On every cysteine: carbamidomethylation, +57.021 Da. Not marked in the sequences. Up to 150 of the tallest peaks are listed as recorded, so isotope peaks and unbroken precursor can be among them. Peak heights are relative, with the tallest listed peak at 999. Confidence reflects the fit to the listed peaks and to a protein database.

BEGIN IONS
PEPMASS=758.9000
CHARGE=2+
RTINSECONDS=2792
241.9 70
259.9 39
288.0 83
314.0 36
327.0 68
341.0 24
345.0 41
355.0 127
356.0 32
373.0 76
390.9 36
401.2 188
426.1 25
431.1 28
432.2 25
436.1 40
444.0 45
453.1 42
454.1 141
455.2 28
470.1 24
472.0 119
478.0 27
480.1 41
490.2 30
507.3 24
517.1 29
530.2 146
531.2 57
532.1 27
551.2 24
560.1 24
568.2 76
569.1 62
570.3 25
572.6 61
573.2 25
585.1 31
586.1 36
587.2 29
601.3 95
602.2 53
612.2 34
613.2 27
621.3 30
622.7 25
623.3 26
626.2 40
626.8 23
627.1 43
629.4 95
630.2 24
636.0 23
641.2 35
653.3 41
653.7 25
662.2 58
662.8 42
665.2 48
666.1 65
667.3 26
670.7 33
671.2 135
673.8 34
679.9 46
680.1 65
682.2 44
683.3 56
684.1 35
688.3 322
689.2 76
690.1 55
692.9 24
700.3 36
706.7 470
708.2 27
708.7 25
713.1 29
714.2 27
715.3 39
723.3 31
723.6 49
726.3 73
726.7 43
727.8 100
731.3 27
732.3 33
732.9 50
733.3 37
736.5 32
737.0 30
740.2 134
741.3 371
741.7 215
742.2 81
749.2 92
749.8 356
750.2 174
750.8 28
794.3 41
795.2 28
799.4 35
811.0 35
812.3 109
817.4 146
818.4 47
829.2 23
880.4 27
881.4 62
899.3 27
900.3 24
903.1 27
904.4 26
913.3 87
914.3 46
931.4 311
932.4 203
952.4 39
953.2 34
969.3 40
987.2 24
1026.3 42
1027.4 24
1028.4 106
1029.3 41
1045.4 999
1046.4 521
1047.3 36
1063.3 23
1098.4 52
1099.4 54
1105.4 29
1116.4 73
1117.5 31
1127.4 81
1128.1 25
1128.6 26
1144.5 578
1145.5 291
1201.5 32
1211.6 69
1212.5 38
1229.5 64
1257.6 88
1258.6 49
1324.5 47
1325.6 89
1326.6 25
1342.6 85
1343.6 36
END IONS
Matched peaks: 288.0 (y2); 401.2 (y3); 530.2 (y4); 601.3 (y5); 688.3 (y6); 817.4 (y7); 931.4 (y8); 1045.4 (y9); 1144.5 (y10); 1257.6 (y11); 629.4 (y11++); 373.0 (b4); 472.0 (b5); 586.1 (b6); 700.3 (b7); 829.2 (b8); 1116.4 (b11); 1229.5 (b12); 1342.6 (b13); 671.2 (y6-NH3); 913.3 (y8-H2O); 1028.4 (y9-NH3); 1127.4 (y10-NH3); 355.0 (b4-H2O); 454.1 (b5-H2O); 568.2 (b6-H2O); 683.3 (b7-NH3); 812.3 (b8-NH3); 899.3 (b9-NH3); 969.3 (b10-H2O); 1098.4 (b11-H2O); 1325.6 (b13-NH3); 749.8 (precursor-H2O++); 356.0 (b4-H2O 13C); 455.2 (b5-H2O 13C); 531.2 (y4 13C); 689.2 (y6 13C); 818.4 (y7 13C); 932.4 (y8 13C); 1029.3 (y9-NH3 13C); 1046.4 (y9 13C); 1117.5 (b11 13C); 1145.5 (y10 13C); 1258.6 (y11 13C); 1326.6 (b13-NH3 13C); 1343.6 (b13 13C)
First choice: TGTIVNNESAEIIR
Estimated probability: 99%
Modifications: none; Monoisotopic mass: 1515.7893 Da; Precursor error: -2.5 ppm; Matched intensity: 56%; Bonds covered: 11 of 13; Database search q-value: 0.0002; Measured neutral mass: 1515.785 Da; Order not fixed by the main ion series: T1-T3

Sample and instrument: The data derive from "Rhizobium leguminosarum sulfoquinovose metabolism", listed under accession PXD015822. Sample: Rhizobium cf. leguminosarum. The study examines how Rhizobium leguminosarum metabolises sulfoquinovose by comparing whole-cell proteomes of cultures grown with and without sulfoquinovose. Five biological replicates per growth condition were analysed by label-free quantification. Experimental condition: material: whole cell lysate; treatment: sulfoquinovose. The enzyme used for digestion was trypsin. Spectra were recorded on LTQ Orbitrap Elite using CID fragmentation. Low-resolution MS/MS; allow 0.5 m/z on fragment masses.